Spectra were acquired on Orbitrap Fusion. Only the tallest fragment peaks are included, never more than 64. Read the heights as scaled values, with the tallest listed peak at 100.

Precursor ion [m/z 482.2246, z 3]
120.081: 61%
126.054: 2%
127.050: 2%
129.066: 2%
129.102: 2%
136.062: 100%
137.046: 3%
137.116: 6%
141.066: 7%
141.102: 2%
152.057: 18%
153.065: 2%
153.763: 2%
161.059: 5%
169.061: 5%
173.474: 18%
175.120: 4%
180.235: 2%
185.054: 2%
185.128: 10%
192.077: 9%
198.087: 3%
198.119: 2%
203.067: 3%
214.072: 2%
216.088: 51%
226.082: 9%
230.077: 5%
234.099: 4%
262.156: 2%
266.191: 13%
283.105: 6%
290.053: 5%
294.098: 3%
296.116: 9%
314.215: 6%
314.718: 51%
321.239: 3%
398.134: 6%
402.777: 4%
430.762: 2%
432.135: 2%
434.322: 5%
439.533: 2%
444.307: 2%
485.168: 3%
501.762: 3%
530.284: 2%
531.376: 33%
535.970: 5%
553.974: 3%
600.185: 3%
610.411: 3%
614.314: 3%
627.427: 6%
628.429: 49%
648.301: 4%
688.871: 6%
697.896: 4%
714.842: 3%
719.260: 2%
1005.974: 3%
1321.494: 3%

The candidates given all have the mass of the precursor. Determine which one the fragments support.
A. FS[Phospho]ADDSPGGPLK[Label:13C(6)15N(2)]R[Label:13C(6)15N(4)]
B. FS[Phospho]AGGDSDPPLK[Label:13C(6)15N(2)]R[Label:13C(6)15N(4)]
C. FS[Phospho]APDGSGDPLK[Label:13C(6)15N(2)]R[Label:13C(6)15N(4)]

B = FS[Phospho]AGGDSDPPLK[Label:13C(6)15N(2)]R[Label:13C(6)15N(4)]. Matched fragment ions of the b and y series: 6 for A, 8 for B and 6 for C.

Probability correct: 0.99
Fragment assignments: 120.081 (F immonium); 314.718 (y5++); 628.429 (y5); 531.376 (y4); 266.191 (y4++); 185.128 (y1); 230.077 (int GGD); 434.322 (y3); 321.239 (y2); 719.260 (b8-H3PO4); 444.307 (int PPLK[Label:13C(6)15N(2)]); 530.284 (y10++)